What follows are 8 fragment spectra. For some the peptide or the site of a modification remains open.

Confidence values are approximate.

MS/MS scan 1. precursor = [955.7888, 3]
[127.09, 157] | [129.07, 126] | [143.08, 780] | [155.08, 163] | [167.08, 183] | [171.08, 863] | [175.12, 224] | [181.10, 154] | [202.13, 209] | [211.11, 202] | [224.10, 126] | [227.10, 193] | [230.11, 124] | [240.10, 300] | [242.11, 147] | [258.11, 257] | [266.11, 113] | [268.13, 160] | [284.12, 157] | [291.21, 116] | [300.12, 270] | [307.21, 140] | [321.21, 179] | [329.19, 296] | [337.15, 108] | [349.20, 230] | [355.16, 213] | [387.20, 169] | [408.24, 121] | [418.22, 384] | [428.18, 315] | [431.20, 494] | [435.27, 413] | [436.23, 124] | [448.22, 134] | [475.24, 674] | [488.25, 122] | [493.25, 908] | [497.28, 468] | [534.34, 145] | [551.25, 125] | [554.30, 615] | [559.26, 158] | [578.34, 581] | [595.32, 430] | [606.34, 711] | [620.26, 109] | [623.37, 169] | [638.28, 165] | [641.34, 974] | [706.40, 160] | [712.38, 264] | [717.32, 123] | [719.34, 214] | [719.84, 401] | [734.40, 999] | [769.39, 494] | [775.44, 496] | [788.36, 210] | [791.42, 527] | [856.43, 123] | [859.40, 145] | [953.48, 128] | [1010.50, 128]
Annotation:
175.12 y(1)
329.19 y(3)
497.28 y(5)
554.30 y(6)
641.34 y(7)
712.38 y(8)
769.39 y(9)
856.43 y(10)
953.48 y(11)
1010.50 y(12)
719.34 y(16)++
202.13 b(1)
349.20 b(2)
436.23 b(3)
493.25 b(4)
606.34 b(5)
734.40 b(6)
791.42 b(7)
418.22 b(3)-H2O
475.24 b(4)-H2O
321.21 a(2)
408.24 a(3)
578.34 a(5)
706.40 a(6)
127.09 internal GP-CO
129.07 internal GA
143.08 internal GP(+15.99)-CO
155.08 internal GP
171.08 internal GP(+15.99)
211.11 internal PP(+15.99)
224.10 internal GPS-H2O
227.10 internal P(+15.99)P(+15.99)
230.11 internal EQ-CO
240.10 internal EQ-H2O
242.11 internal GPS
258.11 internal EQ
268.13 internal P(+15.99)GP
284.12 internal GP(+15.99)P(+15.99)
300.12 internal P(+15.99)GE
355.16 internal PP(+15.99)GS
428.18 internal P(+15.99)GEQ
551.25 internal P(+15.99)P(+15.99)GPP(+15.99)G
Top candidate: (+144.10)-GFSGLQGP(+15.99)P(+15.99)GPP(+15.99)GSP(+15.99)GEQGPSGASGPAGPR
Reliability: long shot, 35%
Close rivals: (+144.10)-GFSGLQGPP(+15.99)GP(+15.99)P(+15.99)GSP(+15.99)GEQGPSGASGPAGPR (long shot, 30%)
The doubt is over which residue is modified.

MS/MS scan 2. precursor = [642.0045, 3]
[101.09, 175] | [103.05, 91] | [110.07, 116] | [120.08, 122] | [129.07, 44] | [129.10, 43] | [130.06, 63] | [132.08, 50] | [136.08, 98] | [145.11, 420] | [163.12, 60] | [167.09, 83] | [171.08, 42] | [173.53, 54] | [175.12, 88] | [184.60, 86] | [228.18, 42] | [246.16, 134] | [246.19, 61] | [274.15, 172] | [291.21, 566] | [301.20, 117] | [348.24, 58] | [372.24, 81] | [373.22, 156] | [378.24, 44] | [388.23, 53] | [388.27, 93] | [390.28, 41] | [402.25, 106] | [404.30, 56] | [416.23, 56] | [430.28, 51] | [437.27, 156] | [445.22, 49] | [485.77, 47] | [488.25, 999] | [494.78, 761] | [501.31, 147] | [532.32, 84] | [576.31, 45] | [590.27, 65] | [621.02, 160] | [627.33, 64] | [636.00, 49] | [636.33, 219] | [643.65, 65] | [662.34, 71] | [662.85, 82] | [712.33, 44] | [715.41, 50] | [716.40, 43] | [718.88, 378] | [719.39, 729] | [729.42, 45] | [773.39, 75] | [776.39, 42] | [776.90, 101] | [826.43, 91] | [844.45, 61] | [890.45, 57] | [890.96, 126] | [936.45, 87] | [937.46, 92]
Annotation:
291.21 y(1)
773.39 y(5)
936.45 y(6)
662.34 y(8)++
718.88 y(9)++
776.39 y(10)++
274.15 b(1)
373.22 b(2)
488.25 b(3)
437.27 b(5)++
494.78 b(6)++
576.31 b(7)++
402.25 y(2)-NH3
485.77 b(6)-H2O++
246.16 a(1)
636.00 precursor-H2O+++
636.33 precursor-NH3+++
388.23 internal K(+144.10)D
501.31 internal DLK(+144.10)
136.08 immonium Y
145.11 intact tag
662.85 y(8)++ 13C
Top candidate: (+144.10)-EVDLK(+144.10)DYED(-18.01)QQK(+144.10)
Reliability: toss-up, 50%
Close rivals: (+144.10)-EVDLK(+144.10)DYE(-18.01)DQQK(+144.10) (long shot, 35%)
The doubt is over which residue is modified.

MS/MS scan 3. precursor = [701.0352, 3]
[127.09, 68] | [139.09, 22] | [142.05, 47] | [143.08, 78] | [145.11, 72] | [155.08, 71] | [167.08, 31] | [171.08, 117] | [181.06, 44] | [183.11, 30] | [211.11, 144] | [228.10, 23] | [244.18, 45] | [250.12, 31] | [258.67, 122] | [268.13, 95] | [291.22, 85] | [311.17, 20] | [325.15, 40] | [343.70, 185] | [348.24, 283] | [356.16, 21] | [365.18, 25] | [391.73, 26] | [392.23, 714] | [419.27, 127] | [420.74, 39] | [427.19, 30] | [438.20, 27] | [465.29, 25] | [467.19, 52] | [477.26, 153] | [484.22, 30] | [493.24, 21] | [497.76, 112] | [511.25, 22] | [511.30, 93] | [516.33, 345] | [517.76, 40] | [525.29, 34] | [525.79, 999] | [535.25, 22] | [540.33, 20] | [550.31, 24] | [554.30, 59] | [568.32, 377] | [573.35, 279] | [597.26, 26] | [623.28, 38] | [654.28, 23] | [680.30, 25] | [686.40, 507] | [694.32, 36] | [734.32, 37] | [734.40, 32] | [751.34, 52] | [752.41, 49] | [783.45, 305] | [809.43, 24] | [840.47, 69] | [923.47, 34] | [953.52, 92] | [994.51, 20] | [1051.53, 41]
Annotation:
291.22 y(1)
348.24 y(2)
419.27 y(3)
516.33 y(4)
258.67 y(4)++
573.35 y(5)
686.40 y(6)
343.70 y(6)++
783.45 y(7)
392.23 y(7)++
840.47 y(8)
420.74 y(8)++
953.52 y(9)
477.26 y(9)++
525.79 y(10)++
554.30 y(11)++
244.18 b(1)
511.30 b(4)
568.32 b(5)
752.41 b(7)
809.43 b(8)
923.47 b(9)
994.51 b(10)
1051.53 b(11)
550.31 b(5)-H2O
734.40 b(7)-H2O
540.33 a(5)
127.09 internal GP-CO
143.08 internal P(+15.99)G-CO
155.08 internal GP
171.08 internal P(+15.99)G
183.11 internal PP(+15.99)-CO
211.11 internal PP(+15.99)
268.13 internal GPP(+15.99)
325.15 internal GPP(+15.99)G
356.16 internal PSGN
365.18 internal PP(+15.99)GP
427.19 internal PSGNA
438.20 internal P(+15.99)GPP(+15.99)G
484.22 internal PSGNAG
493.24 internal PP(+15.99)GPAG
535.25 internal PP(+15.99)GPP(+15.99)G
145.11 intact tag
Top candidate: (+144.10)-VGPP(+15.99)GPSGNAGPP(+15.99)GPP(+15.99)GPAGK(+144.10)
Reliability: likely, 70%

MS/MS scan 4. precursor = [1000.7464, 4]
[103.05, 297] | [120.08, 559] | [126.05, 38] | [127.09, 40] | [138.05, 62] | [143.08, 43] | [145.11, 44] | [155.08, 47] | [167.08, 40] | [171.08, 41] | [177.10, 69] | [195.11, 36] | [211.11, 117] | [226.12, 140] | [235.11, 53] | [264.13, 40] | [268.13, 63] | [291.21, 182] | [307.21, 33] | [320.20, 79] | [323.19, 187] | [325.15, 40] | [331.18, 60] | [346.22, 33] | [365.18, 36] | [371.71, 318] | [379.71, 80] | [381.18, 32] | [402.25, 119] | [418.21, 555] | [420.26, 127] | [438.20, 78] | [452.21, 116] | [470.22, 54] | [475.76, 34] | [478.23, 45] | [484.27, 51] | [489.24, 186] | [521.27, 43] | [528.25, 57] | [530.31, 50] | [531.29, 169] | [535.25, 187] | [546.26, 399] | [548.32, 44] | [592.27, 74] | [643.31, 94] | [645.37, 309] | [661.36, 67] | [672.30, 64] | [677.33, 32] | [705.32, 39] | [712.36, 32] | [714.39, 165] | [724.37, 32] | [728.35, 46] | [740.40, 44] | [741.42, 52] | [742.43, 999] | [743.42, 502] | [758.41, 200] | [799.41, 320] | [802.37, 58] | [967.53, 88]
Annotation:
291.21 y(1)
420.26 y(2)
548.32 y(3)
645.37 y(4)
323.19 y(4)++
371.71 y(5)++
967.53 y(7)
484.27 y(7)++
418.21 b(3)
489.24 b(4)
546.26 b(5)
643.31 b(6)
799.41 b(8)
402.25 y(2)-H2O
530.31 y(3)-H2O
531.29 y(3)-NH3
475.76 y(7)-NH3++
528.25 b(5)-H2O
724.37 b(7)-H2O
127.09 internal GP-CO
143.08 internal P(+15.99)G-CO
155.08 internal GP
171.08 internal P(+15.99)G
195.11 internal PP
211.11 internal PP(+15.99)
226.12 internal PQ
235.11 internal FS
268.13 internal GPP(+15.99)
325.15 internal GPP(+15.99)G
365.18 internal PP(+15.99)GP
381.18 internal PP(+15.99)GP(+15.99)
438.20 internal P(+15.99)GPP(+15.99)G
452.21 internal PPQE
521.27 internal PVGPP(+15.99)G
535.25 internal P(+15.99)GPP(+15.99)GP
677.33 internal PQPPQE
120.08 immonium F
145.11 intact tag
Top candidate: (+144.10)-TGDAGPVGPP(+15.99)GP(+15.99)P(+15.99)GPP(+15.99)GPPGPPSAGFDFSFLPQPPQEK(+144.10)
Reliability: long shot, 10%
Close rivals: (+144.10)-TGDAGPVGPP(+15.99)GP(+15.99)P(+15.99)GPPGPP(+15.99)GPPSAGFDFSFLPQPPQEK(+144.10) (long shot, 10%); (+144.10)-TGDAGPVGPP(+15.99)GPP(+15.99)GP(+15.99)P(+15.99)GPPGPPSAGFDFSFLPQPPQEK(+144.10) (long shot, 10%); (+144.10)-TGDAGPVGPP(+15.99)GPP(+15.99)GP(+15.99)PGPP(+15.99)GPPSAGFDFSFLPQPPQEK(+144.10) (long shot, 10%)
The doubt is over which residue is modified.

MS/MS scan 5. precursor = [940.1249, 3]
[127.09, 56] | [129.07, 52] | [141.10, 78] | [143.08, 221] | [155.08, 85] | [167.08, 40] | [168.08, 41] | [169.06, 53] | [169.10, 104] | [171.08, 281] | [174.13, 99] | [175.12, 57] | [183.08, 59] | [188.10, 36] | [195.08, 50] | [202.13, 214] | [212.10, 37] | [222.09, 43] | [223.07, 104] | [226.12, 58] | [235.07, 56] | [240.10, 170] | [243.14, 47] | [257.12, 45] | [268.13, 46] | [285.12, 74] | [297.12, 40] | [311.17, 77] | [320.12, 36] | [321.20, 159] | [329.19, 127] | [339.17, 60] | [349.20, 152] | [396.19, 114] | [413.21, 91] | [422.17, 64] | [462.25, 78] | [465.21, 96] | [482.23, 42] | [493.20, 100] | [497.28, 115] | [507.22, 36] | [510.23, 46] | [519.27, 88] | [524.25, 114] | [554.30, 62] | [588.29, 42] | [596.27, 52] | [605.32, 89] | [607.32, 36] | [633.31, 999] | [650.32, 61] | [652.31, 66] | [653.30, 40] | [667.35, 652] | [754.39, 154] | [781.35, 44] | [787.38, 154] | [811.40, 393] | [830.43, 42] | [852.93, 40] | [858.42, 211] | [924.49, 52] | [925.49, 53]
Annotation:
175.12 y(1)
329.19 y(3)
497.28 y(5)
554.30 y(6)
667.35 y(7)
754.39 y(8)
811.40 y(9)
924.49 y(10)
202.13 b(1)
349.20 b(2)
462.25 b(3)
519.27 b(4)
633.31 b(5)
787.38 b(7)
858.42 b(8)
650.32 y(7)-NH3
174.13 a(1)
321.20 a(2)
605.32 a(5)
830.43 a(8)
127.09 internal PG-CO
129.07 internal GA
141.10 internal PA-CO
143.08 internal P(+15.99)G-CO
155.08 internal PG
169.10 internal PA
171.08 internal P(+15.99)G
212.10 internal NP
226.12 internal PGA
257.12 internal QQ
268.13 internal P(+15.99)GP
285.12 internal P(+15.99)GN
339.17 internal PGAP(+15.99)
396.19 internal PGAP(+15.99)G
482.23 internal PAGQQ
510.23 internal P(+15.99)GNPGA
524.25 internal P(+15.99)GPAGQ
925.49 y(10) 13C
Top candidate: (+144.10)-GFP(+15.99)GNPGAP(+15.99)GSP(+15.99)GPAGQQGAIGSP(+15.99)GPAGPR
Reliability: likely, 65%

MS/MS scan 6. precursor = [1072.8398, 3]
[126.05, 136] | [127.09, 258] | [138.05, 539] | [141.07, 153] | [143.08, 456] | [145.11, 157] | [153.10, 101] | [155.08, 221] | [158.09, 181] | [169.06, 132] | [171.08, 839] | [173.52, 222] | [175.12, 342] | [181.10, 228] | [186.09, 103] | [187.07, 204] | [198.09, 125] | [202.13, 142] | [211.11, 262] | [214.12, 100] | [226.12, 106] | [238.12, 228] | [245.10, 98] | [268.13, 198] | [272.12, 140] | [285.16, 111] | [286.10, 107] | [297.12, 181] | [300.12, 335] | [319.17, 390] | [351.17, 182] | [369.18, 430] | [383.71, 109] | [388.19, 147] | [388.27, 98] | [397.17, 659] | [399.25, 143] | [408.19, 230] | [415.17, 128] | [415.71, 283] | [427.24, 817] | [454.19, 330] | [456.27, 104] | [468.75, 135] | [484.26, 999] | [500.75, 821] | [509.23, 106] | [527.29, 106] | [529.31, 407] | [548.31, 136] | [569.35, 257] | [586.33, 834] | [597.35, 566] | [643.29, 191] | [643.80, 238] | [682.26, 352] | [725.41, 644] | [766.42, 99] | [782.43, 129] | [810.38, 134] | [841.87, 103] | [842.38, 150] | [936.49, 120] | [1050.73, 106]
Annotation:
175.12 y(1)
319.17 y(3)
529.31 y(5)
586.33 y(6)
415.71 y(8)++
500.75 y(10)++
643.29 y(13)++
202.13 b(1)
427.24 b(3)
484.26 b(4)
597.35 b(5)
725.41 b(6)
782.43 b(7)
158.09 y(1)-NH3
285.16 y(6)-NH3++
766.42 y(8)-CH4SO
383.71 y(8)-CH4SO++
936.49 y(10)-CH4SO
468.75 y(10)-CH4SO++
399.25 a(3)
456.27 a(4)
569.35 a(5)
127.09 internal GP-CO
143.08 internal P(+15.99)G-CO
155.08 internal GP
169.06 internal GE-H2O
171.08 internal P(+15.99)G
186.09 internal QG
187.07 internal GE
211.11 internal PP(+15.99)
226.12 internal PQ
245.10 internal PM(+15.99)
268.13 internal GPP(+15.99)
286.10 internal P(+15.99)GD
300.12 internal P(+15.99)GE
369.18 internal TGPP(+15.99)
397.17 internal PP(+15.99)GE
415.17 internal P(+15.99)GPM(+15.99)
145.11 intact tag
643.80 y(13)++ 13C
Top candidate: (+144.10)-GPQGLQGQQGGAGPTGPP(+15.99)GEP(+15.99)GDP(+15.99)GPM(+15.99)GPIGSR
Reliability: long shot, 20%
Close rivals: (+144.10)-GPQGLQGQQGGAGPTGPP(+15.99)GEP(+15.99)GDP(+15.99)GP(+15.99)MGPIGSR (long shot, 15%)
The doubt is over which residue is modified.

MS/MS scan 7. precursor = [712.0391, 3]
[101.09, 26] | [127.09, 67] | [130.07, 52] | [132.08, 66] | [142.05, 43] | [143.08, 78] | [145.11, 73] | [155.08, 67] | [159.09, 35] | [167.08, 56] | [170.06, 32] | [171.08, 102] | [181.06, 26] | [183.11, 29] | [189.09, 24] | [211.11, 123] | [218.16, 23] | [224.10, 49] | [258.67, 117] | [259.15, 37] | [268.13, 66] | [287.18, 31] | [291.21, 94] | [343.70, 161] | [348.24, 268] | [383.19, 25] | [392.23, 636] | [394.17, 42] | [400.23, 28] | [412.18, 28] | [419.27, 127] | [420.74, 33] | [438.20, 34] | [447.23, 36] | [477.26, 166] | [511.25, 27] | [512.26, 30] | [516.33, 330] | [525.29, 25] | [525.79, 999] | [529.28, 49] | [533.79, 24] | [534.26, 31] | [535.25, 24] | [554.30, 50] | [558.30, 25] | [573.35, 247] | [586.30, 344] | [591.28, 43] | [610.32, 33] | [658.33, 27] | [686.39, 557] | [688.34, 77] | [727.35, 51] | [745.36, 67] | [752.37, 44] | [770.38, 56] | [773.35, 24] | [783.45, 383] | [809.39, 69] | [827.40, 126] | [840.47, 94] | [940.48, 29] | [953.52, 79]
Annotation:
291.21 y(1)
348.24 y(2)
419.27 y(3)
516.33 y(4)
258.67 y(4)++
573.35 y(5)
287.18 y(5)++
686.39 y(6)
343.70 y(6)++
783.45 y(7)
392.23 y(7)++
840.47 y(8)
420.74 y(8)++
953.52 y(9)
477.26 y(9)++
525.79 y(10)++
554.30 y(11)++
529.28 b(4)
586.30 b(5)
770.38 b(7)
827.40 b(8)
940.48 b(9)
752.37 b(7)-H2O
809.39 b(8)-H2O
218.16 a(1)
558.30 a(5)
127.09 internal GP-CO
143.08 internal GP(+15.99)-CO
155.08 internal GP
171.08 internal GP(+15.99)
183.11 internal PP(+15.99)-CO
211.11 internal PP(+15.99)
268.13 internal P(+15.99)GP
412.18 internal P(+15.99)GPSG
438.20 internal P(+15.99)GPP(+15.99)G
535.25 internal PP(+15.99)GPP(+15.99)G
145.11 intact tag
Top candidate: (+144.10)-TGP(+15.99)P(+15.99)GPSGISGPP(+15.99)GPP(+15.99)GPAGK(+144.10)
Reliability: likely, 70%

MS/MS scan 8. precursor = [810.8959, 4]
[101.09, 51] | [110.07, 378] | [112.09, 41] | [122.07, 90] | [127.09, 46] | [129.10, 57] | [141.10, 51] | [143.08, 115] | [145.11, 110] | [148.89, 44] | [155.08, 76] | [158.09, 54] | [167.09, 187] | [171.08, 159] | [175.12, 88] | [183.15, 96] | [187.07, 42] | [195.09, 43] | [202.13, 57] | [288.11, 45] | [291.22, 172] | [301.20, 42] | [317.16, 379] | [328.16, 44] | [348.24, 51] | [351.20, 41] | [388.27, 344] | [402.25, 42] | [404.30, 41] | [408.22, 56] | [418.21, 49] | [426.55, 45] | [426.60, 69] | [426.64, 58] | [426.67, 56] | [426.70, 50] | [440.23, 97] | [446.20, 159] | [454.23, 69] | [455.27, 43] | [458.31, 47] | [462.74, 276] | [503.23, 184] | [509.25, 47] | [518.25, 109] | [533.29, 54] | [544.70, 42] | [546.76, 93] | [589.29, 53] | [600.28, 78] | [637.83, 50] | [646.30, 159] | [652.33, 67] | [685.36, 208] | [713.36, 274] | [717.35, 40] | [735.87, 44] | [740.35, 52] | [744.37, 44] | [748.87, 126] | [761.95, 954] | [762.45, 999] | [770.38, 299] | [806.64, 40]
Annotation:
175.12 y(1)
646.30 y(6)
748.87 y(15)++
202.13 b(1)
317.16 b(2)
446.20 b(3)
503.23 b(4)
600.28 b(5)
713.36 b(6)
770.38 b(7)
454.23 b(8)++
518.25 b(9)++
546.76 b(10)++
744.37 b(14)++
158.09 y(1)-NH3
328.16 y(3)-NH3
740.35 y(15)-NH3++
509.25 b(9)-H2O++
735.87 b(14)-NH3++
418.21 a(3)
685.36 a(6)
806.64 precursor-NH3++++
110.07 immonium H
112.09 immonium R-NH3
145.11 intact tag
Top candidate: (+144.10)-GDEGPIGHQGPIGQEGAPGRP(+15.99)GSP(+15.99)GLP(+15.99)GMP(+15.99)GR
Reliability: long shot, 10%
Close rivals: (+144.10)-GDEGPIGHQGPIGQEGAP(+15.99)GRPGSP(+15.99)GLP(+15.99)GMP(+15.99)GR (long shot, 10%); (+144.10)-GDEGPIGHQGPIGQEGAP(+15.99)GRP(+15.99)GSPGLP(+15.99)GMP(+15.99)GR (long shot, 10%)
The doubt is over which residue is modified.

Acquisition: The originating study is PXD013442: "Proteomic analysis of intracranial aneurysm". This one is from Homo sapiens. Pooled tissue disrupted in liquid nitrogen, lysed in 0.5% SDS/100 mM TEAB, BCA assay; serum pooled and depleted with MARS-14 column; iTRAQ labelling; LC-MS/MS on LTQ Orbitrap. The sample: material: brain vessel tissue; groups in itraq mix: control and three intracranial aneurysm subgroups (pooled). Proteolysis: trypsin. Setup: LTQ Orbitrap, HCD.